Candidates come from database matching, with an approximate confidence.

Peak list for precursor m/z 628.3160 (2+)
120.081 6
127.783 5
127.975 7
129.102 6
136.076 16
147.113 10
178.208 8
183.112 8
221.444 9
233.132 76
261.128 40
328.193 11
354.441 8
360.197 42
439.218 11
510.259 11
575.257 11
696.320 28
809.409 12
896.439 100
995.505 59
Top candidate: M[Oxidation]LVSLGEAYEK, probability 99%
Monoisotopic mass: 1254.6166 Da
Mass error: +0.7 ppm
Explained intensity: 85%
Backbone bonds with an ion: 7 of 10
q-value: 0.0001
Order not shown by the fragments: M1-L2, G6-E7, Y9-E10
Matched peaks: y1-H2O 129.10, imm Y 136.08, y1 147.11, a2 233.13, b2 261.13, b3 360.20, y3 439.22, y4 510.26, y6 696.32, y7 809.41, y8 896.44, y9 995.51

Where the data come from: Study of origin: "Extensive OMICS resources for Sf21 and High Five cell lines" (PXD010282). Species in the dataset: Spodoptera frugiperda and Trichoplusia ni. The proteins had been digested by trypsin. Multiply charged fragments may be listed at their singly charged m/z, since the data were charge-deconvoluted.